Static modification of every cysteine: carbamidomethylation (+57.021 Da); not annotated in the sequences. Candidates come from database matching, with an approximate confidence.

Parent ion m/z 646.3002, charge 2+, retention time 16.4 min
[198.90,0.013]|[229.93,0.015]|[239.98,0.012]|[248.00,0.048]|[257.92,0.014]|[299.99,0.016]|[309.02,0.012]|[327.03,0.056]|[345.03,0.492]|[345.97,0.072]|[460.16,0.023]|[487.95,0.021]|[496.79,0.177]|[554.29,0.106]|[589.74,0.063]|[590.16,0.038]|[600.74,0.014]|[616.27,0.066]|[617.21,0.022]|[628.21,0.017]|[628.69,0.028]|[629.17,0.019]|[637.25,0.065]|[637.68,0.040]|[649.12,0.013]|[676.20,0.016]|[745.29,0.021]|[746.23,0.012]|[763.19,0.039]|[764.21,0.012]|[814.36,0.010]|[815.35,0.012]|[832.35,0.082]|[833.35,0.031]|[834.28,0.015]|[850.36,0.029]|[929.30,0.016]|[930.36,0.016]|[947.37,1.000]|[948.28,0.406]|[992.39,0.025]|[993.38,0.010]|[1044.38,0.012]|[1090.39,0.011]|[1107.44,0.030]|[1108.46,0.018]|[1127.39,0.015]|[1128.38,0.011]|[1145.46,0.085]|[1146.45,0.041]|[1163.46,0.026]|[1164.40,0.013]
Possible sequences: {"LADCSERDPTK": "99%"}
Chemical formula: C51H86N16O21S | Precursor error: -1.2 ppm | Cleavages seen: 8 of 10 | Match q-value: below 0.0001
Assignments: [(248.00, "y2+"), (345.03, "y3+"), (616.27, "y5+"), (745.29, "y6+"), (992.39, "y8+"), (496.79, "y8++"), (1107.44, "y9+"), (554.29, "y9++"), (589.74, "y10++"), (676.20, "b6+"), (947.37, "b8+"), (1044.38, "b9+"), (1145.46, "b10+"), (832.35, "y7+ or b7+"), (637.25, "parent-H2O++"), (617.21, "y5+ isotope"), (746.23, "y6+ isotope"), (948.28, "b8+ isotope"), (993.38, "y8+ isotope"), (1108.46, "y9+ isotope"), (1146.45, "b10+ isotope")]

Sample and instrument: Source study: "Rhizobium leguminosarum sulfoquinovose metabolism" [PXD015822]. The analysed material came from Rhizobium cf. leguminosarum. Whole-cell lysates in SDS buffer, acetone precipitation, urea/thiourea resuspension, TCEP reduction, chloroacetamide alkylation, overnight trypsin digestion, C18 StageTip cleanup; label-free DDA on LTQ Orbitrap Elite. Recorded for this sample: material: whole cell lysate; treatment: sulfoquinovose. The peptides come from proteins digested with trypsin. Measured on LTQ Orbitrap Elite (CID). Fragments were measured at unit resolution, so match them within 0.5 m/z.